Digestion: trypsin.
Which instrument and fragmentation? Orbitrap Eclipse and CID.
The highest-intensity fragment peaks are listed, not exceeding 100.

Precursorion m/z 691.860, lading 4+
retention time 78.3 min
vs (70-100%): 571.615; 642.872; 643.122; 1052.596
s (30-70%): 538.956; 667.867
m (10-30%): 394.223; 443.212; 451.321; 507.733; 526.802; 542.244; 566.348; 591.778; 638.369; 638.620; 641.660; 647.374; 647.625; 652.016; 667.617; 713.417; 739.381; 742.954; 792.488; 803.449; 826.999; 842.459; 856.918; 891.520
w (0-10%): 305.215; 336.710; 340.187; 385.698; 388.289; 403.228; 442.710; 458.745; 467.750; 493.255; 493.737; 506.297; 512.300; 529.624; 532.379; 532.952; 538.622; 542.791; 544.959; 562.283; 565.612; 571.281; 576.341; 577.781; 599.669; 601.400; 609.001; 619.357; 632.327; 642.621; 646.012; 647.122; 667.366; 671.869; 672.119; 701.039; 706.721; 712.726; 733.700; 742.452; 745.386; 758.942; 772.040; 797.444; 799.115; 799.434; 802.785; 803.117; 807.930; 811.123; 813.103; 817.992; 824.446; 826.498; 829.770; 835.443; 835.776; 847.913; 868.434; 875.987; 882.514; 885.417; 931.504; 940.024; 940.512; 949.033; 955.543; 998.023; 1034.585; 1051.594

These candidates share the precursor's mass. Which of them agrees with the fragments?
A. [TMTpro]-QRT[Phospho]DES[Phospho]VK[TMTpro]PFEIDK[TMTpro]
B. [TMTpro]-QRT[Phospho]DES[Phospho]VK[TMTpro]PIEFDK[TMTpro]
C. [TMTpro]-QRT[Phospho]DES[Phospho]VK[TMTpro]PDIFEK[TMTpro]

Candidate B, [TMTpro]-QRT[Phospho]DES[Phospho]VK[TMTpro]PIEFDK[TMTpro]. b and y ions with a match: 18 for A, 21 for B and 16 for C.

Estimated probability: 95%
Annotation: y1 at 451.321; y2 at 566.348; y3 at 713.417; y4 at 842.459; y5 at 955.543; y6 at 1052.596; y6^2+ at 526.802; y7^2+ at 742.954; y8^2+ at 792.488; y9^2+ at 875.987; y10^2+ at 940.512; y11^2+ at 998.023; b3^2+ at 385.698; b4 at 885.417; b4^2+ at 443.212; b5^2+ at 507.733; b8^2+ at 856.918; b8^3+ at 571.615; b10^3+ at 641.660; b12^3+ at 733.700; b13^3+ at 772.040; y4-H2O at 824.446; y6-H2O at 1034.585; y9-H3PO4^2+ at 826.999; y10-H3PO4^2+ at 891.520; y10-H2O^2+ at 931.504; y11-H3PO4^2+ at 949.033; b3-H3PO4^2+ at 336.710; b4-H3PO4^2+ at 394.223; b5-H3PO4^2+ at 458.745; b6-H3PO4^2+ at 542.244; b7-H3PO4^2+ at 591.778; b8-H3PO4^2+ at 807.930; b8-H2O^2+ at 847.913; precursor-H3PO4^4+ at 667.366; internal PIE at 340.187; internal VK[TMTpro] at 532.379; tag ion at 305.215